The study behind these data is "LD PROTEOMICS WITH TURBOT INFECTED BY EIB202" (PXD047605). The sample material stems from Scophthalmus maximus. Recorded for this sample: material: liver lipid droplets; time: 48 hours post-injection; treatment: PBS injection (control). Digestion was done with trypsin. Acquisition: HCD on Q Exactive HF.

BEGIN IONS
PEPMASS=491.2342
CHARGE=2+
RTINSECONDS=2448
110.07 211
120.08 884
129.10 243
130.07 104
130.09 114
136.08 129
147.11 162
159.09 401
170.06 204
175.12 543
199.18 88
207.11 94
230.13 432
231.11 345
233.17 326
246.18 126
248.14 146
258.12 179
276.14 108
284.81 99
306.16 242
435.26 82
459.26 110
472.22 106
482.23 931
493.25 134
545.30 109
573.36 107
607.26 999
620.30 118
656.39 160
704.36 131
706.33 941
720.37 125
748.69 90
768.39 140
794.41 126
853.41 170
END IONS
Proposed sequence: QFVDWMR (confidence 0.95)
Precursor mass error: +0.0 ppm | Intensity explained: 58% | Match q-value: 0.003 | Order not fixed by the main ion series: D4-W5
Identified fragments:
Imm-F	120.08
Imm-W	159.09
y1	175.12
a2	248.14
b2-H2O	258.12
b2	276.14
y2	306.16
b4-H2O	472.22
precursor-H2O^2	482.23
y4	607.26
y5	706.33
y6	853.41